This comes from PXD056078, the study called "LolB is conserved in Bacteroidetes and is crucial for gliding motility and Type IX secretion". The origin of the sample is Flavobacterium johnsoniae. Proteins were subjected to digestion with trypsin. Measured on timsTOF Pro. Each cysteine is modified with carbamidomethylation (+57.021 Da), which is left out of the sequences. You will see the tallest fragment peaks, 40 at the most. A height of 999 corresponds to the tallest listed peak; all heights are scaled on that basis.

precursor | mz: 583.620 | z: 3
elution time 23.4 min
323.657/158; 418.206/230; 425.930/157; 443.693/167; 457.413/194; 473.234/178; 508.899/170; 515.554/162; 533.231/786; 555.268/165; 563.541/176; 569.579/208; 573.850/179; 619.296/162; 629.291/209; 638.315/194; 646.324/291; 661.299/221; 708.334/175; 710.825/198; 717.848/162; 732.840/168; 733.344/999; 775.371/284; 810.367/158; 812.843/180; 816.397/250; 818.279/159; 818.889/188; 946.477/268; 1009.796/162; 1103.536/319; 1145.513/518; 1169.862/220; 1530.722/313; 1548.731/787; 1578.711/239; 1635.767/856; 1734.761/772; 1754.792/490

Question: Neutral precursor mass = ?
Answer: 1747.838 Da, where the mass equals 3 times (m/z − 1.00728).

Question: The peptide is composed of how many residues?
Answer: Number of residues: 15.

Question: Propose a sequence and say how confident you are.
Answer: {"ISQFKPDEASIDENR": "99%"}

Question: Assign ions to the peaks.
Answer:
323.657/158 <y5++>; 418.206/230 <y3>; 425.930/157 <?>; 443.693/167 <?>; 457.413/194 <?>; 473.234/178 <b8++>; 508.899/170 <?>; 515.554/162 <?>; 533.231/786 <y4>; 555.268/165 <?>; 563.541/176 <?>; 569.579/208 <?>; 573.850/179 <?>; 619.296/162 <?>; 629.291/209 <y5-NH3>; 638.315/194 <?>; 646.324/291 <y5>; 661.299/221 <?>; 708.334/175 <?>; 710.825/198 <y12++>; 717.848/162 <?>; 732.840/168 <?>; 733.344/999 <y6>; 775.371/284 <?>; 810.367/158 <?>; 812.843/180 <?>; 816.397/250 <?>; 818.279/159 <?>; 818.889/188 <?>; 946.477/268 <?>; 1009.796/162 <?>; 1103.536/319 <b10>; 1145.513/518 <y10>; 1169.862/220 <?>; 1530.722/313 <y13-H2O>; 1548.731/787 <y13>; 1578.711/239 <?>; 1635.767/856 <y14>; 1734.761/772 <?>; 1754.792/490 <?>

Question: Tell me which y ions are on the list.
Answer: y3, y4, y5, y6, y10, y12, y13 and y14.